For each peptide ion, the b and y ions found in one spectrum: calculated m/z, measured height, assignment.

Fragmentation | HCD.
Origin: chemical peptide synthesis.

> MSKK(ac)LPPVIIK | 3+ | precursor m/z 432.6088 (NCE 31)
147.113 <31>[y1+] 219.080 <3>[b2+] 259.144 <4>[b4++] 260.197 <25>[y2+]
285.205 <8>[y5++] 315.686 <4>[b5++] 333.731 <40>[y6++] 347.175 <4>[b3+]
364.212 <8>[b6++] 373.281 <23>[y3+] 412.739 <2>[b7++] 462.273 <7>[b8++]
472.349 <15>[y4+] 475.326 <8>[y8++] 517.280 <25>[b4+] 539.373 <3>[y9++]
569.402 <88>[y5+] 582.889 <9>[y10++] 630.364 <26>[b5+] 666.455 <100>[y6+]
727.417 <3>[b6+] 779.539 <9>[y7+] 923.538 <5>[b8+] 949.644 <6>[y8+]

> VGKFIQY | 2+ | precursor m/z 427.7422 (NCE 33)
157.097 <11>[b2+] 182.081 <100>[y1+] 285.192 <22>[b3+] 310.140 <12>[y2+]
378.208 <1>[y6++] 423.224 <5>[y3+] 432.261 <59>[b4+] 545.345 <39>[b5+]
570.292 <2>[y4+] 673.403 <9>[b6+] 698.387 <6>[y5+] 755.409 <28>[y6+]

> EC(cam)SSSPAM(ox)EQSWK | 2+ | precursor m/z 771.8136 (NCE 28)
147.113 <6>[y1+] 290.081 <23>[b2+] 333.192 <7>[y2+] 377.113 <8>[b3+]
420.224 <14>[y3+] 464.145 <3>[b4+] 496.729 <27>[y8++] 540.245 <11>[y9++]
548.283 <6>[y4+] 551.177 <3>[b5+] 583.761 <2>[y10++] 627.277 <3>[y11++]
677.325 <10>[y5+] 707.292 <3>[y12++] 824.361 <10>[y6+] 895.398 <7>[y7+]
992.451 <100>[y8+] 1079.483 <26>[y9+] 1166.515 <15>[y10+] 1253.547 <26>[y11+]

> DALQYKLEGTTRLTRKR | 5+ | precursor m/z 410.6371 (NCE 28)
175.119 <31>[y1+] 187.071 <27>[b2+] 300.155 <2>[b3+] 303.214 <2>[y2+]
363.560 <29>[y9+++] 406.574 <29>[y10+++] 444.269 <71>[y11+++] 486.967 <41>[y12+++]
541.321 <100>[y13+++] 544.836 <14>[y9++] 584.008 <14>[y14+++] 609.357 <12>[y10++]
665.899 <22>[y11++] 729.947 <4>[y12++]

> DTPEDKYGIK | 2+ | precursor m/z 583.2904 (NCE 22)
147.113 <2>[y1+] 217.082 <8>[b2+] 475.253 <100>[y8++] 525.777 <26>[y9++]
608.377 <3>[y5+] 723.404 <2>[y6+] 852.446 <2>[y7+] 949.499 <20>[y8+]
1019.468 <2>[b9+]

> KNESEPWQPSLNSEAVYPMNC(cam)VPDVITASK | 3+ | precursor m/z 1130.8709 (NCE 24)
147.113 <1>[y1+] 234.145 <6>[y2+] 305.182 <3>[y3+] 372.188 <1>[b3+]
406.230 <11>[y4+] 459.220 <1>[b4+] 519.314 <7>[y5+] 588.262 <27>[b5+]
618.382 <3>[y6+] 685.315 <3>[b6+] 716.352 <92>[y13++] 797.884 <58>[y14++]
813.873 <6>[b14++] 830.462 <45>[y8+] 847.418 <3>[y15++] 849.392 <25>[b15++]
871.394 <10>[b7+] 882.937 <3>[y16++] 898.926 <41>[b16++] 929.530 <10>[y9+]
980.458 <45>[b17++] 999.453 <59>[b8+] 1028.984 <3>[b18++] 1089.561 <11>[y10+]
1094.504 <4>[b19++] 1151.526 <1>[b20++] 1196.580 <27>[y22++] 1203.604 <13>[y11+]
1231.541 <4>[b21++] 1260.609 <1>[y23++] 1281.075 <4>[b22++] 1296.622 <4>[b11+]
1334.644 <7>[y12+] 1402.175 <7>[y25++] 1410.665 <3>[b12+] 1431.697 <100>[y13+]
1436.649 <1>[b25++] 1493.192 <1>[b26++] 1594.760 <24>[y14+] 1626.740 <1>[b14+]
1693.829 <3>[y15+] 1697.777 <3>[b15+] 1764.866 <1>[y16+] 1796.845 <11>[b16+]
1959.908 <10>[b17+]

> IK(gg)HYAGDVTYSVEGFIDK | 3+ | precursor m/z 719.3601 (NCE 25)
147.113 <9>[y1+] 262.140 <9>[y2+] 356.229 <5>[b2+] 364.198 <3>[b5++]
375.224 <9>[y3+] 450.222 <25>[b7++] 493.288 <3>[b3+] 499.756 <32>[b8++]
522.292 <4>[y4+] 529.264 <10>[y9++] 550.280 <39>[b9++] 579.314 <32>[y5+]
579.787 <4>[y10++] 631.812 <18>[b10++] 675.328 <24>[b11++] 686.835 <6>[y12++]
708.356 <53>[y6+] 727.389 <7>[b5+] 784.410 <4>[b6+] 789.383 <6>[b13++]
807.425 <42>[y7+] 817.894 <4>[b14++] 891.428 <5>[b15++] 894.457 <100>[y8+]
899.437 <22>[b7+] 900.926 <6>[y16++] 947.970 <5>[b16++] 998.505 <39>[b8+]
1057.520 <62>[y9+] 1099.553 <20>[b9+] 1158.568 <32>[y10+] 1262.616 <4>[b10+]

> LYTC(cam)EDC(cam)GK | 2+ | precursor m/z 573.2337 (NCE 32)
147.113 <6>[y1+] 204.134 <6>[y2+] 277.155 <21>[b2+] 364.165 <27>[y3+]
378.202 <4>[b3+] 384.636 <7>[y6++] 435.160 <9>[y7++] 479.192 <16>[y4+]
516.692 <3>[y8++] 538.233 <1>[b4+] 608.234 <21>[y5+] 768.265 <35>[y6+]
869.313 <100>[y7+] 1032.376 <18>[y8+]

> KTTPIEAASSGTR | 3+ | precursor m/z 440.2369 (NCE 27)
175.119 <5>[y1+] 254.130 <6>[y5++] 271.171 <3>[b5++] 276.167 <3>[y2+]
289.648 <2>[y6++] 331.198 <10>[b3+] 333.188 <27>[y3+] 335.692 <12>[b6++]
371.211 <9>[b7++] 420.220 <44>[y4+] 428.250 <20>[b4+] 450.245 <1>[b9++]
494.757 <2>[y10++] 507.252 <100>[y5+] 541.334 <28>[b5+] 578.289 <46>[y6+]
649.326 <38>[y7+] 670.377 <53>[b6+] 741.414 <38>[b7+] 778.369 <15>[y8+]
812.451 <10>[b8+]

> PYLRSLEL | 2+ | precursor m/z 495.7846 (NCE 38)
132.102 <24>[y1+] 261.123 <13>[b2+] 265.658 <5>[b4++] 309.174 <7>[b5++]
365.716 <3>[b6++] 374.207 <2>[b3+] 430.237 <3>[b7++] 530.309 <9>[b4+]
617.362 <41>[y5+] 730.446 <78>[y6+] 859.467 <17>[b7+] 893.509 <100>[y7+]